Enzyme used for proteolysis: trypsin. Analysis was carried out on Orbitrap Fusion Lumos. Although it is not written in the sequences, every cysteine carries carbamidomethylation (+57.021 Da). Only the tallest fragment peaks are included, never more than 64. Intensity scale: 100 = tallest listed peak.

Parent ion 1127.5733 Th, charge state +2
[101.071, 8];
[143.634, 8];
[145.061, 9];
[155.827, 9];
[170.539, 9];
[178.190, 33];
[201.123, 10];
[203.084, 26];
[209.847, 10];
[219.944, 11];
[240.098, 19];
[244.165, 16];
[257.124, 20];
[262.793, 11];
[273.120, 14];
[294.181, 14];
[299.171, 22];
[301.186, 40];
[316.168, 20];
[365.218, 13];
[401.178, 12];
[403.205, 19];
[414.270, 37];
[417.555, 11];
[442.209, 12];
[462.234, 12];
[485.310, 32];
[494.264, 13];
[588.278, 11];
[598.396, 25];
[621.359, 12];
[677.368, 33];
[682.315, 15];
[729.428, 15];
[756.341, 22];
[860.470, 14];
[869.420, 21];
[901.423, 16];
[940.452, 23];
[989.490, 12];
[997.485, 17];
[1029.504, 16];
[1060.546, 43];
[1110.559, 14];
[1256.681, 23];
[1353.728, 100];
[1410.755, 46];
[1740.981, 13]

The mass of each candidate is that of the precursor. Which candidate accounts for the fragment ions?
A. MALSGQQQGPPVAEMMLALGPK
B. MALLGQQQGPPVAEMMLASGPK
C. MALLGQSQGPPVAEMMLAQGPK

Best fit: A
b and y ions matched: 17 for A, 4 for B and 4 for C.

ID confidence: 0.99
Marked peaks: {"y2": 244.165, "y3": 301.186, "y4": 414.270, "y5": 485.310, "y6": 598.396, "y7": 729.428, "y8": 860.470, "y10": 1060.546, "y12": 1256.681, "y13": 1353.728, "y13(2+)": 677.368, "y14": 1410.755, "b2": 203.084, "b3": 316.168, "b4": 403.205, "b6": 588.278, "b9": 901.423, "b5-H2O": 442.209, "internal SG": 145.061, "internal LS": 201.123, "internal QQ": 257.124, "internal SGQ": 273.120, "internal PPV": 294.181, "internal PPVA": 365.218, "internal SGQQ": 401.178, "internal PPVAE": 494.264, "Imm-Q": 101.071}